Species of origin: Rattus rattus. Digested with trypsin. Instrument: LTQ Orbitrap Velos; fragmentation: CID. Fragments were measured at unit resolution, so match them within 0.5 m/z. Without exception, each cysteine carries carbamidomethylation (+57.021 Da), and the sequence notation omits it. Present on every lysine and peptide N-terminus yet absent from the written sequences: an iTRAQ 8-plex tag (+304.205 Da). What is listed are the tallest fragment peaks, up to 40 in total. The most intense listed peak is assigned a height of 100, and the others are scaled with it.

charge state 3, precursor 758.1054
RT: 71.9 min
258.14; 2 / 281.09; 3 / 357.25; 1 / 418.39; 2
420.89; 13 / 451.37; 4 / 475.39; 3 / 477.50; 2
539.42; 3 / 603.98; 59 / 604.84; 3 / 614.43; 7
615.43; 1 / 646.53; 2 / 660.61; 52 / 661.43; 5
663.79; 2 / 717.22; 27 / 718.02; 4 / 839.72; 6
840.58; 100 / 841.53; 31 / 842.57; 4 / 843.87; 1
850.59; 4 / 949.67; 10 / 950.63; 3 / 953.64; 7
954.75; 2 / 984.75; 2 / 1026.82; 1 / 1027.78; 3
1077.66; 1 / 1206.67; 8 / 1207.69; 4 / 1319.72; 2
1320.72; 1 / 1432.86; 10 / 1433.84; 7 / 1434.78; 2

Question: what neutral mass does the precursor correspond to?
2271.294 Da, found by subtracting 1.00728 from the m/z and multiplying the difference by 3.

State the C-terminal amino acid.
Lysine [K].

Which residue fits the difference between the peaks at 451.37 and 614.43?
Peak-to-peak difference 163.06; matches tyrosine (Y), residue mass 163.06.

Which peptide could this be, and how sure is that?
LFADVVQELLPEYK
Confidence: very high, 99%

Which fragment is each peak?
451.37 y1+, 614.43 y2+, 840.58 y4+, 420.89 y4++, 953.64 y5+, 477.50 y5++, 418.39 b1+, 850.59 b5+, 949.67 b6+, 475.39 b6++, 1077.66 b7+, 539.42 b7++, 1206.67 b8+, 603.98 b8++, 1319.72 b9+, 660.61 b9++, 1432.86 b10+, 717.22 b10++, 615.43 y2+ M+1, 841.53 y4+ M+1, 950.63 b6+ M+1, 954.75 y5+ M+1, 1207.69 b8+ M+1, 1320.72 b9+ M+1, 1433.84 b10+ M+1

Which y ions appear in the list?
y1, y2, y4 and y5.